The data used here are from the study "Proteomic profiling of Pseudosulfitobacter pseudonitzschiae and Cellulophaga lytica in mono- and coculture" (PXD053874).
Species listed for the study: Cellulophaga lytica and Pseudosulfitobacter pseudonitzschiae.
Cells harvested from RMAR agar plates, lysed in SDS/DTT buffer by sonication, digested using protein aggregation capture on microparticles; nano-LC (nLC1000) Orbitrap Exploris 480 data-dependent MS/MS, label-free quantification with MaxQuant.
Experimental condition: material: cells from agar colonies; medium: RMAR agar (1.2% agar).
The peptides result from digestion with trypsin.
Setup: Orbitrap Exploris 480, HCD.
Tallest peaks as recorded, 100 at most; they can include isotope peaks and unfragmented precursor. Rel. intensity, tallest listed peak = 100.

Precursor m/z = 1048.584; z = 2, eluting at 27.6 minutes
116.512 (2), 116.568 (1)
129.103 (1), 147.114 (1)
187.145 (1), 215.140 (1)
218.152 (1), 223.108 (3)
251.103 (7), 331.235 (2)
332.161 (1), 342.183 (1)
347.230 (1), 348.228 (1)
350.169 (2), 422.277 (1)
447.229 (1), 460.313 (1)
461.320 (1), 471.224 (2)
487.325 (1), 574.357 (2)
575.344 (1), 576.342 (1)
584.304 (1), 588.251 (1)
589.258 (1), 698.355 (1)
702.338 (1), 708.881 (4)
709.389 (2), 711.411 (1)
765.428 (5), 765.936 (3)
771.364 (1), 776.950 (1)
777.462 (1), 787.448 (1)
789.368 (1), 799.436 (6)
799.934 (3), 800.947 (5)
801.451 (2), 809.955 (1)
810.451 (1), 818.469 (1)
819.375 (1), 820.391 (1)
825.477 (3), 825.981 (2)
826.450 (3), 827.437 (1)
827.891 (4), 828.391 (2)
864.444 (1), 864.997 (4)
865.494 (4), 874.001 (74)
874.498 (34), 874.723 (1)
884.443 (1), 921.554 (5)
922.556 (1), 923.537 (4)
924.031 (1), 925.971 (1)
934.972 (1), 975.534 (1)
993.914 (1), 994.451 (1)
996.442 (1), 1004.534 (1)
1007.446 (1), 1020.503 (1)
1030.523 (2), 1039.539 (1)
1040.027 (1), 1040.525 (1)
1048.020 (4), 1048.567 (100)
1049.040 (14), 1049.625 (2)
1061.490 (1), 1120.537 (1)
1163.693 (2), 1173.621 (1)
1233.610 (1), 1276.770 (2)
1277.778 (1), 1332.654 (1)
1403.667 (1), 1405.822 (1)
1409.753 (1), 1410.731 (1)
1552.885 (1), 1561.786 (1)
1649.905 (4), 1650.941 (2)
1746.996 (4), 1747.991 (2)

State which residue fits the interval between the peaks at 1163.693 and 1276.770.
Between the peaks lies a gap of 113.077, matching leucine or isoleucine (L/I), for which the residue mass is 113.084.

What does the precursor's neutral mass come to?
Applying (m/z − 1.00728) × 2 yields 2095.153 Da.

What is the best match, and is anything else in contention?
SYVPPFELNKPIHSGVIAK
Reliability: 99%

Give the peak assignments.
129.103 y1-H2O, 147.114 y1, 218.152 y2, 223.108 a2, 251.103 b2, 331.235 y3, 332.161 b3-H2O, 342.183 PPF internal, 350.169 b3, 447.229 b4, 471.224 PPFE internal, 487.325 y5, 574.357 y6, 698.355 PPFELN internal, 711.411 y7, 776.950 y14^2, 820.391 b7, 825.477 y15^2, 825.981 y15^2 iso1, 864.997 y16-H2O^2, 865.494 y16-H2O^2 iso1, 874.001 y16^2, 874.498 y16^2 iso1, 921.554 y9, 922.556 y9 iso1, 923.537 y17^2, 924.031 y17^2 iso1, 975.534 b18^2, 1163.693 y11, 1276.770 y12, 1277.778 y12 iso1, 1405.822 y13, 1552.885 y14, 1746.996 y16, 1747.991 y16 iso1